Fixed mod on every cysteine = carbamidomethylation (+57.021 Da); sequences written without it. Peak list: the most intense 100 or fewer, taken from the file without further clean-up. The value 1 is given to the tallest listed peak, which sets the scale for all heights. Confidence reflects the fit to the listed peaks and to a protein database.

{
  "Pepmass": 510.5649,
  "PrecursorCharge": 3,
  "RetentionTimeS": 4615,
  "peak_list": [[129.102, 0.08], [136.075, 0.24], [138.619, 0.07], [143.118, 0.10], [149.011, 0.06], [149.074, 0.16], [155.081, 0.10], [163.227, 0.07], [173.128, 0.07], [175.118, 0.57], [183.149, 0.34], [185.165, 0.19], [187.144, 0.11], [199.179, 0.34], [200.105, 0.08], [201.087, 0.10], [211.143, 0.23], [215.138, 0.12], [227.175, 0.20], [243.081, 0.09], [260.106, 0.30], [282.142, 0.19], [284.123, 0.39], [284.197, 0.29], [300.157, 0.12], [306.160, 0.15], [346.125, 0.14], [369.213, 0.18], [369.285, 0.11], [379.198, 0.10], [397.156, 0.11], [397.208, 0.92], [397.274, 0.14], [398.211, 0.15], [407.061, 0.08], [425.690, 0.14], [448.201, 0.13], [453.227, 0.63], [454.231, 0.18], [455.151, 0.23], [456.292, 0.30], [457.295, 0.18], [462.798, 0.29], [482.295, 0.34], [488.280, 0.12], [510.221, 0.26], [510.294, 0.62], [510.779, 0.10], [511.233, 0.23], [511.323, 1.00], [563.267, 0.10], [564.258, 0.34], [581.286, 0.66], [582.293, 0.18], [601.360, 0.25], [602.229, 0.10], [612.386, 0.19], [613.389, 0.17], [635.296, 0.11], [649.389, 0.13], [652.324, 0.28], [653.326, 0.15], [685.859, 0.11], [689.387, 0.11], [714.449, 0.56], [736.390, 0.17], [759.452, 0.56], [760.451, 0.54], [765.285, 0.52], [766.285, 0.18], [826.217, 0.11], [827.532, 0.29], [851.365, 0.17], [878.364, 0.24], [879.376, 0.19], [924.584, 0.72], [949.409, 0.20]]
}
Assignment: YFHDSDLAQFMR
Estimated probability: 0.99
Modified residues: none; Chemical formula: C69H96N18O20S; Calculated monoisotopic mass: 1528.6769 Da; Mass error: -2.6 ppm; Protein match: Tripeptidyl-peptidase 1 (TPP1, O14773); Position in protein: 234-245; Organism: Homo sapiens; Measured neutral mass: 1528.673 Da; Cleavage: one end was not made by the enzyme
Marked peaks: 136.075 immonium Y | 175.118 y1+ | 300.157 internal DLA | 306.160 y2+ | 448.201 b3+ | 453.227 y3+ | 454.231 y3+ isotope | 455.151 internal HDSD | 564.258 y4-NH3+ | 581.286 y4+ | 582.293 y4+ isotope | 635.296 y5-NH3+ | 652.324 y5+ | 653.326 y5+ isotope | 765.285 b6+ | 766.285 b6+ isotope | 878.364 b7+ | 949.409 b8+

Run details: The sample derives from Homo sapiens. The peptides come from proteins digested with trypsin. Acquired on Orbitrap Fusion Lumos.